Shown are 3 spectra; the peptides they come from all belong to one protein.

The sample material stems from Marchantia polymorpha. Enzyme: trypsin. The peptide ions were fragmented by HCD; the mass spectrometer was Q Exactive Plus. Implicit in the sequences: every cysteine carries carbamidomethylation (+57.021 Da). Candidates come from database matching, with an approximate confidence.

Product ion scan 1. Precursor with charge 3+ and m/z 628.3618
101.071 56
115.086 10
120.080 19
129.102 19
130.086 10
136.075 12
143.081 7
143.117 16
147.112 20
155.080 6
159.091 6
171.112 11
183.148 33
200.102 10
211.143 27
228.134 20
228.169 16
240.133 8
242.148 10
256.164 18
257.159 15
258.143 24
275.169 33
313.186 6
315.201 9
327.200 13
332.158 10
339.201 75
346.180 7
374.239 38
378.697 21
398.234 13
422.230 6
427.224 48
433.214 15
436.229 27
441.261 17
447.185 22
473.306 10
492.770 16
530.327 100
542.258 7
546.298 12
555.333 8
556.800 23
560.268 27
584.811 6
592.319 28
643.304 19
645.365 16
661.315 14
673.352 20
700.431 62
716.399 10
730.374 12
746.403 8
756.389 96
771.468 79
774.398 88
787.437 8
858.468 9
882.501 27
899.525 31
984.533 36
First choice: LPYADLTPLQAAVGVVQK
Estimated confidence: 0.98
Competing matches: none in contention
Ions assigned:
* 101.071 = immonium Q
* 115.086 = int AA-28
* 129.102 = y1-18
* 130.086 = y1-17
* 136.075 = immonium Y
* 143.081 = int AA
* 143.117 = int AV-28
* 147.112 = y1
* 171.112 = int AV
* 183.148 = a2
* 200.102 = int QA
* 211.143 = b2
* 228.134 = int VQ
* 242.148 = int LQ
* 256.164 = int VGV
* 257.159 = y2-18
* 258.143 = y2-17
* 275.169 = y2
* 313.186 = int LQA
* 315.201 = y6(2+)
* 327.200 = int VVQ
* 332.158 = int PYA
* 339.201 = int PLQ
* 374.239 = y3
* 447.185 = int PYAD
* 473.306 = y4
* 530.327 = y5
* 542.258 = b5-18
* 555.333 = y11(2+)
* 560.268 = b5
* 661.315 = int PYADLT
* 673.352 = b6
* 700.431 = y7
* 746.403 = a7
* 756.389 = b7-18
* 771.468 = y8
* 774.398 = b7
* 882.501 = y9-17
* 899.525 = y9
* 984.533 = b9

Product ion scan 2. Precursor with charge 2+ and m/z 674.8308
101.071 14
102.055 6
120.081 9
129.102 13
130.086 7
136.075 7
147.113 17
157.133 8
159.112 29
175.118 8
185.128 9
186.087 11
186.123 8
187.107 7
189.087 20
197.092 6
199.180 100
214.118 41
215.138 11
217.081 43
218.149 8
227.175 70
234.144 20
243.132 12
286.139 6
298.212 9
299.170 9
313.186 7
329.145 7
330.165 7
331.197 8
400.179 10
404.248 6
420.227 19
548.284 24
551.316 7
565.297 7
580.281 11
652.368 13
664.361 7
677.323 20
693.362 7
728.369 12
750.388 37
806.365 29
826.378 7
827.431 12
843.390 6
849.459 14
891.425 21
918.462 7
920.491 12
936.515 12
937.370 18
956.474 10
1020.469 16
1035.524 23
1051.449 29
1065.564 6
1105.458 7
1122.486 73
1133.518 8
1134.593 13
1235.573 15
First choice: ILANMEEGAWSK
Estimated confidence: 0.99
Competing matches: none in contention
Ions assigned:
* 102.055 = immonium E
* 129.102 = y1-18
* 130.086 = y1-17
* 147.113 = y1
* 157.133 = int LA-28
* 185.128 = int LA
* 186.087 = int AN
* 199.180 = a2
* 227.175 = b2
* 234.144 = y2
* 298.212 = b3
* 299.170 = int LAN
* 420.227 = y3
* 548.284 = y5
* 677.323 = y6
* 806.365 = y7
* 1051.449 = y9
* 1105.458 = y10-17
* 1122.486 = y10
* 1235.573 = y11
Apparently also in the isolation window: VNVDAVGLGQYGR [z=2] - y1 175.118, b2 214.118, b3 313.186, y5 580.281, y6 693.362, y7 750.388, y8 849.459, y9 920.491, y10 1035.524, y11 1134.593

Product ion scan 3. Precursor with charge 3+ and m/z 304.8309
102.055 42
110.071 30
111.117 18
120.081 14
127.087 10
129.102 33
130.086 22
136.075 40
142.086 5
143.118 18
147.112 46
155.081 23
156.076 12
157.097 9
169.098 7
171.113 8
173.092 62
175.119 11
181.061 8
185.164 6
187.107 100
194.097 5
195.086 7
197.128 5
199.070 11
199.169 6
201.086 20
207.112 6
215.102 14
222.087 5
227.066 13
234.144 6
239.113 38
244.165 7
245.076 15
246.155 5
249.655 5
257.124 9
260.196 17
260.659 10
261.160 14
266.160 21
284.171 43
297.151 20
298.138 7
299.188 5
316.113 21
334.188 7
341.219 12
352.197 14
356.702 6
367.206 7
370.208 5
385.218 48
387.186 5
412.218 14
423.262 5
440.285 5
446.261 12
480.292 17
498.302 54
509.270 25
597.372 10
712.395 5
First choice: AEDVLTHK
Estimated confidence: 0.99
Competing matches: none in contention
Ions assigned:
* 102.055 = immonium E
* 110.071 = immonium H
* 129.102 = y1-18
* 130.086 = y1-17
* 147.112 = y1
* 173.092 = a2
* 201.086 = b2
* 249.655 = y4(2+)
* 266.160 = y2-18
* 284.171 = y2
* 299.188 = y5(2+)
* 316.113 = b3
* 334.188 = int LTH-18
* 352.197 = int LTH
* 356.702 = y6(2+)
* 367.206 = y3-18
* 385.218 = y3
* 412.218 = y7-18(2+)
* 480.292 = y4-18
* 498.302 = y4
* 597.372 = y5
* 712.395 = y6

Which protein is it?
non-specific serine/threonine protein kinase (AXG93_163s1400, A0A176VD59).

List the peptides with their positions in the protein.
AEDVLTHK (78-85), ILANMEEGAWSK (264-275), LPYADLTPLQAAVGVVQK (510-527).

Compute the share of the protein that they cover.
Coverage: 38 of 600 residues, 6%.